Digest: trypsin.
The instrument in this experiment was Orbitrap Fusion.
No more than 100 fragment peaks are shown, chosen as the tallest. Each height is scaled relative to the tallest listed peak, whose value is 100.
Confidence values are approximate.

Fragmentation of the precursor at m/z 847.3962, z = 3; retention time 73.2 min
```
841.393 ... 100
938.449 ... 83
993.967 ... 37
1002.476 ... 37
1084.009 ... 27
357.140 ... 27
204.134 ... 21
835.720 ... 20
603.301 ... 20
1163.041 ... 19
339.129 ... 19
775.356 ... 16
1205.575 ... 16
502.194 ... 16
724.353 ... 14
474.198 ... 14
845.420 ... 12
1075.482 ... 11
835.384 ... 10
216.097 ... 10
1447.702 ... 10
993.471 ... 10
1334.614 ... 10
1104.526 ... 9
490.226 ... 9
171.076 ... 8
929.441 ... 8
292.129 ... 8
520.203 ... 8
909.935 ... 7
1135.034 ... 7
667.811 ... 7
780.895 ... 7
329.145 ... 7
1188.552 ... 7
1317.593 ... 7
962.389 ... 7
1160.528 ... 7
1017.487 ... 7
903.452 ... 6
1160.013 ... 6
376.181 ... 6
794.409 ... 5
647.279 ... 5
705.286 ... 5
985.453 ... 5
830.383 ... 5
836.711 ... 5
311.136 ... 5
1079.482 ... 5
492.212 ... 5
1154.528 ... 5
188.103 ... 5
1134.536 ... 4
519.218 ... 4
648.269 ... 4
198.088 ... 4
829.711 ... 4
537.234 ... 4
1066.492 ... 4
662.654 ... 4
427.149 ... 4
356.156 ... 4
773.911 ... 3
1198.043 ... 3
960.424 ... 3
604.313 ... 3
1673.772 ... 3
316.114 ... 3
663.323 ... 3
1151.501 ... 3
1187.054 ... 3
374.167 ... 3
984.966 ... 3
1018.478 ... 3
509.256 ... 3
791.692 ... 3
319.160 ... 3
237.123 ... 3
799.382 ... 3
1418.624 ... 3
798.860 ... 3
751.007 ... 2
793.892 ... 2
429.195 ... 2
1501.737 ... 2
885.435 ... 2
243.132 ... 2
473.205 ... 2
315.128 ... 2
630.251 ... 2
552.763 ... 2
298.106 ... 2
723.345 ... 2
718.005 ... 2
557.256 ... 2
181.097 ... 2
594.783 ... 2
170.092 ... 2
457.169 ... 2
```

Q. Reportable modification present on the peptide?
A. Negative.

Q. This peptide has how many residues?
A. Its length is 24 residues.

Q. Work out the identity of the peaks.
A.
y2+ 204.134
y3+ 319.160
y4+ 376.181
y5+ 490.226
y6+ 603.301
y8+ 775.356
y9+ 903.452
y10+ 1017.487
y10++ 509.256
y11+ 1104.526
y11++ 552.763
y12+ 1205.575
y13+ 1334.614
y13++ 667.811
y14+ 1447.702
y14++ 724.353
y15++ 780.895
y16++ 845.420
y17++ 909.935
y18++ 938.449
y19++ 1002.476
y20++ 1084.009
y21++ 1134.536
y22++ 1163.041
b2+ 216.097
b4+ 374.167
b5+ 537.234
y9-H2O+ 885.435
y12-NH3++ 594.783
y18-H2O++ 929.441
y19-H2O++ 993.471
y19-NH3++ 993.967
y22-NH3++ 1154.528
y23-NH3++ 1198.043
b2-H2O+ 198.088
b4-H2O+ 356.156
b4-NH3+ 357.140
b5-H2O+ 519.218
b5-NH3+ 520.203
b6-H2O+ 647.279
b6-NH3+ 648.269
b7-NH3+ 705.286
b9-H2O+ 962.389
b11-H2O+ 1188.552
b12-H2O+ 1317.593
b18-H2O++ 960.424
b22-H2O++ 1160.013
a2+ 188.103
precursor-H2O+++ 841.393
int EI 243.132
int YQ 292.129
int QGE 315.128
int GEE 316.114
int GEEI 429.195
y21++ isotope 1135.034

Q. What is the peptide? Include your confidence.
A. QSGTYQGEEILETSNKGDINGDGK
Confidence: 99%